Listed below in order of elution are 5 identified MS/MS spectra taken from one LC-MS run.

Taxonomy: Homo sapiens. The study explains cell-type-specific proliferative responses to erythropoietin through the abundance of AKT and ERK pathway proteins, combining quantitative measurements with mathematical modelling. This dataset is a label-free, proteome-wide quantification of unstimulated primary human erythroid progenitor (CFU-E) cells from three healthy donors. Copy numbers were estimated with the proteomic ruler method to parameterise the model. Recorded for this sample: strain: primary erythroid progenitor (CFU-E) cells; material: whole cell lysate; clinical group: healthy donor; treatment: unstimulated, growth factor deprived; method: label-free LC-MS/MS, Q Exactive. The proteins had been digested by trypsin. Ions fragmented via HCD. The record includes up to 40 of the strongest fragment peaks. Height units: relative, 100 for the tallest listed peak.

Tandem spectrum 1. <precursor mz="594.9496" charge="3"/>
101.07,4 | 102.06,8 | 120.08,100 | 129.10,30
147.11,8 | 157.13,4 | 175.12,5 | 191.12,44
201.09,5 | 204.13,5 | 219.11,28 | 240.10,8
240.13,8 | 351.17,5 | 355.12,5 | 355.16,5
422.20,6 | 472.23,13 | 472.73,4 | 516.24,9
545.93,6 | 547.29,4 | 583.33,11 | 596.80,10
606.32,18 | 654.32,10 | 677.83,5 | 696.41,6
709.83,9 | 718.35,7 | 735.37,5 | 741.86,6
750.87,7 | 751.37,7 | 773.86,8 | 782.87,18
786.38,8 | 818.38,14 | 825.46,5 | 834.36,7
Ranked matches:
#1 FAEQDAKEEANKAM(ox)GK, probability 0.99
Molecular formula: C74H119N21O28S; Protein's organism: Homo sapiens; Stretches of unproven order: A6-E9, A10-K12
Explained peaks:
Imm-Q	101.07
Imm-E	102.06
Imm-F	120.08
y1-H2O	129.10
y1	147.11
a2	191.12
AE internal	201.09
y2	204.13
b2	219.11
y3	351.17
y4	422.20
y15+++	545.93
y11++	596.80
y12++	654.32
y13-NH3++	709.83
y13++	718.35
y7	735.37
y14-CH4SO++	750.87
y14-CH4SO++ M+1	751.37
y14-H2O++	773.86
y14++	782.87
y15-CH4SO++	786.38
y15++	818.38

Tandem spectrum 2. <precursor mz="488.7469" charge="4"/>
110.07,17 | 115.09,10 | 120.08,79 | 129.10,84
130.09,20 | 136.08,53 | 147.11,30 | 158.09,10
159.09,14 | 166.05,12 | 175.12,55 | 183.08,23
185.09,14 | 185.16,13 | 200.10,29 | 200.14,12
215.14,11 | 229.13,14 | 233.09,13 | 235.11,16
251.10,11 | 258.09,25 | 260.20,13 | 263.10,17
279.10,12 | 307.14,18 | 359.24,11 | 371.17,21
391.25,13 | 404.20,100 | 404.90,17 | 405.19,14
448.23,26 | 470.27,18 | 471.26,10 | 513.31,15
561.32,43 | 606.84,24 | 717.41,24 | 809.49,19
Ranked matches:
#1 AQFDYDPKKDNLIPC(cam)K, probability 0.90
Molecular formula: C87H134N22O27S; Protein's organism: Homo sapiens; Stretches of unproven order: A1-Q2, F3-D6, P7-I13
Explained peaks:
Imm-F	120.08
y1-H2O	129.10
y1-NH3	130.09
Imm-Y	136.08
y1	147.11
b2-NH3	183.08
b2	200.10
FD-CO internal	235.11
DY-CO internal	251.10
PC(cam) internal	258.09
FD internal	263.10
DY internal	279.10
y2	307.14
IPC(cam) internal	371.17
y3	404.20
y10+++	404.90
KDNL internal	471.26
y10++	606.84

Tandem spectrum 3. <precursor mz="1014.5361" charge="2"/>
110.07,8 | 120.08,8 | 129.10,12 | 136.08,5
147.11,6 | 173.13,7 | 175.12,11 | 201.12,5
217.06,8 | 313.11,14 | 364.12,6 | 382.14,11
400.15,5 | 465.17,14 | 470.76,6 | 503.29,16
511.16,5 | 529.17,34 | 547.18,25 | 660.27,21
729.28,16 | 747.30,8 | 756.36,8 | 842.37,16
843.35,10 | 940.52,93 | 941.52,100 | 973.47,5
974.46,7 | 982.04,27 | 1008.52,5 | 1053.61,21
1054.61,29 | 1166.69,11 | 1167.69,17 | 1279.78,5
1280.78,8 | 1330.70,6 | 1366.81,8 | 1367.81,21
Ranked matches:
#1 GN(deam)GTSMISLIIPPKDQISR, probability 0.90
Molecular formula: C87H150N24O29S; Protein's organism: Homo sapiens; Stretches of unproven order: G1-I7, P12-D15, Q16-S18
Explained peaks:
y1	175.12
b4-H2O	313.11
b5-H2O	400.15
y4	503.29
y8	940.52
y8 M+1	941.52
y9	1053.61
y10	1166.69
y11	1279.78
y12	1366.81

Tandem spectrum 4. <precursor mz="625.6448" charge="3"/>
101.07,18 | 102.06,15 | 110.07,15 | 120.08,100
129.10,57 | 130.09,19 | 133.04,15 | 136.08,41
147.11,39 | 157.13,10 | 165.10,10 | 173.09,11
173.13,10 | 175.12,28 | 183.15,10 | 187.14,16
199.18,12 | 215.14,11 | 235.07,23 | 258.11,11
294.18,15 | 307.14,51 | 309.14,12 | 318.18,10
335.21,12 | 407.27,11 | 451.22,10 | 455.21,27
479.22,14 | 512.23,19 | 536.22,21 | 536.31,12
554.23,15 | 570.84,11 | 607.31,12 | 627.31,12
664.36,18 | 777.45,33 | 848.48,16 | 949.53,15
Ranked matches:
#1 MSSTFIGN(deam)STAIQELFK, probability 0.98
Molecular formula: C83H131N19O28S; Protein's organism: Homo sapiens; Stretches of unproven order: M1-F5, I6-S9
Explained peaks:
Imm-Q	101.07
Imm-E	102.06
Imm-F	120.08
y1-H2O	129.10
y1-NH3	130.09
y1	147.11
y2	294.18
FIG internal	318.18
y3	407.27
b5-H2O	536.22
y4	536.31
b5	554.23
y5	664.36
y6	777.45
y7	848.48
y8	949.53

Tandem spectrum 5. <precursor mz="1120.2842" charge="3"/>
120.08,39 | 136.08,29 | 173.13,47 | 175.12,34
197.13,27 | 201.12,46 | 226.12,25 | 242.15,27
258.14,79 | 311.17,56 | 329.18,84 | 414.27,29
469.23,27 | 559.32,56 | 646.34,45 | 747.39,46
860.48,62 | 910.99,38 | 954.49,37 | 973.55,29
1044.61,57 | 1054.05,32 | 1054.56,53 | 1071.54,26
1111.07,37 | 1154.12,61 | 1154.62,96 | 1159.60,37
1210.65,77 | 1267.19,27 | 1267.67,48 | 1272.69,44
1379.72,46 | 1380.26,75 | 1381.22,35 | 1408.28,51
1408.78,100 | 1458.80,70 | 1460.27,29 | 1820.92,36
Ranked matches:
#1 SLGALTGPQLLSLAQSPAGSHVLDAILTSPSVTR via the M+1 peak, probability 0.85
#2 none of these, probability 0.15
Molecular formula: C147H249N41O48; Protein's organism: Homo sapiens; Stretches of unproven order: S1-L2, G7-Q9, S12-L13, A14-Q15, P17-D24, P30-T33
Explained peaks:
a2	173.13
y1	175.12
b2	201.12
PQ internal	226.12
QL internal	242.15
b3	258.14
b4-H2O	311.17
b4	329.18
y5	559.32
y6	646.34
y7	747.39
y8	860.48
y18++	910.99
y19++	954.49
y9	973.55
y10	1044.61
y21++	1054.05
y21++ M+1	1054.56
y23++	1154.12
y23++ M+1	1154.62
y24++	1210.65
y25++	1267.19
y28++	1408.28
y28++ M+1	1408.78
y29++	1458.80